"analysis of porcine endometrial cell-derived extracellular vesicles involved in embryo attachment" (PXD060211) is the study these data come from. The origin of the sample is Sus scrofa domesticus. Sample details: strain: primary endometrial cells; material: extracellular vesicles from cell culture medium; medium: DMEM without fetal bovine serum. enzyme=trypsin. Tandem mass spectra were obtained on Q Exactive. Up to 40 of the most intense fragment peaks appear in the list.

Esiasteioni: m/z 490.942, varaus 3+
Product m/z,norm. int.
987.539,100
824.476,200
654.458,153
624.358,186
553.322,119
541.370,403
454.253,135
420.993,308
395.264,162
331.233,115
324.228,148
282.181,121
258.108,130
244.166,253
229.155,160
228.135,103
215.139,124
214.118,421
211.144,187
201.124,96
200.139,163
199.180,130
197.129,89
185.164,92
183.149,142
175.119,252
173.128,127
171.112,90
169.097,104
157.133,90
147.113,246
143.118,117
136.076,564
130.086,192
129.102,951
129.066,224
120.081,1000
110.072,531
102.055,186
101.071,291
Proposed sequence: GAEILYSLAVAHAR (99%)
Backbone bonds with an ion: 8 of 13
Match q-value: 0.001
Stretches of unproven order: G1-A2, S7-L8, A11-A13
Labelled peaks: 136.076 is Y immonium | 110.072 is H immonium | 101.071 is a2 | 175.119 is y1 | 129.066 is b2 | 824.476 is y8 | 624.358 is y6 | 102.055 is E immonium | 454.253 is y4 | 258.108 is b3 | 553.322 is y5 | 987.539 is y9